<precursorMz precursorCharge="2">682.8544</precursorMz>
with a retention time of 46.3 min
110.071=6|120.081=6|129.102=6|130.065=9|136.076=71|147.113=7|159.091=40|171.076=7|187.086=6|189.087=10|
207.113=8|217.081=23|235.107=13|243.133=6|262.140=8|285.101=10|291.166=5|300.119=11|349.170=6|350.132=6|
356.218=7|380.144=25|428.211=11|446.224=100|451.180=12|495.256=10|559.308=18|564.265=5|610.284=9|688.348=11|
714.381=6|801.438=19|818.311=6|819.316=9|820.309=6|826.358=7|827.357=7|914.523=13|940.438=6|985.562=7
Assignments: 147.113 y1, 262.140 y2, 349.170 y3, 446.224 y4, 559.308 y5, 688.348 y6, 801.438 y7, 914.523 y8, 985.562 y9, 217.081 b2, 380.144 b3, 451.180 b4, 564.265 b5, 129.102 y1-H2O, 428.211 y4-H2O, 189.087 a2, 207.113 int YA-CO, 235.107 int YA, 243.133 int LE, 300.119 int PSD, 350.132 int DYA, 356.218 int LLE, 136.076 immonium Y
Best candidate: TDYALLEIPSDK
ID confidence: confident
Next best: none in contention
Mods: none
Formula: C61H97N13O22
Explained intensity: 72%
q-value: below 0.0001
Precursor neutral mass: 1363.694 Da

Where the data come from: Proteins were subjected to digestion with trypsin. For these measurements the instrument was Q Exactive and fragmentation was done by HCD.